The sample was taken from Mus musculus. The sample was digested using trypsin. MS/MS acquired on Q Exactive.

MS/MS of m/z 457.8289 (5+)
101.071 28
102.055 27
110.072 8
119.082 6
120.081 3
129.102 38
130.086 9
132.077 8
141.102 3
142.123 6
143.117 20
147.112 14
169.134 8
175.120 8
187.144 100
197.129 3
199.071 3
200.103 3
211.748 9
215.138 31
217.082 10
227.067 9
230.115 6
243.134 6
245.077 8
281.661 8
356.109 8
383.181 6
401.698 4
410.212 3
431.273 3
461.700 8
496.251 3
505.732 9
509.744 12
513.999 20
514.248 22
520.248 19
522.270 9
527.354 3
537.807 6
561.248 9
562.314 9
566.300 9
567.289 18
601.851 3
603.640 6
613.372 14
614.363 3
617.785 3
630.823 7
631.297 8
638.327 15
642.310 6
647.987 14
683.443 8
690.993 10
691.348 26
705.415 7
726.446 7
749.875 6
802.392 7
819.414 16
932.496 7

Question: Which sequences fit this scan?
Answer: TLEDEAKTHEAQIQEMRQK
Conf.: high
Other possibilities: none found

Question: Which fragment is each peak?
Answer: imm. Q 101.071, imm. E 102.055, imm. H 110.072, y1-H2O 129.102, y1-NH3 130.086, y1 147.112, a2 187.144, b2-H2O 197.129, AQ internal 200.103, b2 215.138, ED-CO internal 217.082, ED-H2O internal 227.067, LE internal 243.134, ED internal 245.077, y4^2 281.661, y6-NH3^2 401.698, y6^2 410.212, y3 431.273, KTHE internal 496.251, y8-NH3^2 522.270, y4 562.314, y9^2 566.300, y10^2 630.823, y16^3 647.987, y17^3 690.993, y5 691.348, y12^2 749.875, y6-NH3 802.392, y6 819.414, y7 932.496